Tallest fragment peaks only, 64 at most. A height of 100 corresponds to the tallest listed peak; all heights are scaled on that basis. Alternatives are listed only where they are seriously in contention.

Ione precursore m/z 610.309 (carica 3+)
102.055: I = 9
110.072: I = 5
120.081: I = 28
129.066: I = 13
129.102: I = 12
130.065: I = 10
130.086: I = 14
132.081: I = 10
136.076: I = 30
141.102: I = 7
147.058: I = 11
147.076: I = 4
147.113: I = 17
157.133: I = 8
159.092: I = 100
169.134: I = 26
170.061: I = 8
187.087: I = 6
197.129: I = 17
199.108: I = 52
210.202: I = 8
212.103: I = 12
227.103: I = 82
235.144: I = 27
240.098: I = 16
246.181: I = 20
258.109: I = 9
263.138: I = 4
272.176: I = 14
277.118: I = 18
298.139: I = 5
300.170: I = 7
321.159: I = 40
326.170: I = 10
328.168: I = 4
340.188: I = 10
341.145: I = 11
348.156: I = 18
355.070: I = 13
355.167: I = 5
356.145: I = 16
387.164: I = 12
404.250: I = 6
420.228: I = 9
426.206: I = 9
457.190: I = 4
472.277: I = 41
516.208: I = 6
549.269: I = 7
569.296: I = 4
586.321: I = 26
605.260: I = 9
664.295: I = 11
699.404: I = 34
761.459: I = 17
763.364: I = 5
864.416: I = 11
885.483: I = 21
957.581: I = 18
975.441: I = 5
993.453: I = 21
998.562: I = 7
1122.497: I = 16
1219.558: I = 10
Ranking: {"EQFEAPELWINPEVK": "very high, 99%"}
Mods: none
Formula: C85H125N19O26
Bonds covered: 9 of 14
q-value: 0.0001
Precursor neutral mass: 1827.905 Da
Residues whose order the peaks leave open: E1-Q2, F3-A5, P6-E7, P12-E13
Annotated peaks: a1 (102.055), Imm-F (120.081), y1-H2O (129.102), y1-NH3 (130.086), y1 (147.113), Imm-W (159.092), b2-H2O (240.098), y2 (246.181), b2 (258.109), EAP internal (298.139), PEV internal (326.170), PEL internal (340.188), NPE internal (341.145), FEA internal (348.156), b3-H2O (387.164), y4 (472.277), b4-H2O (516.208), y5-NH3 (569.296), y5 (586.321), b5 (605.260), y6 (699.404), y7 (885.483), y8 (998.562)

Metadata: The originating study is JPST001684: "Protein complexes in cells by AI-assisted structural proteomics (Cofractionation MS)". organism=Bacillus subtilis subsp. subtilis str. 168. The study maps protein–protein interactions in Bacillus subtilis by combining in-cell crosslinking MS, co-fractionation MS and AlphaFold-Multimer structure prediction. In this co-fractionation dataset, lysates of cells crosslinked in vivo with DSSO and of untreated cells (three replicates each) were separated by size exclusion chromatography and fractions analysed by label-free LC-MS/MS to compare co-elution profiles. Sample conditions: strain: 168. Enzymatic digestion was performed using trypsin. MS instrument: Q Exactive.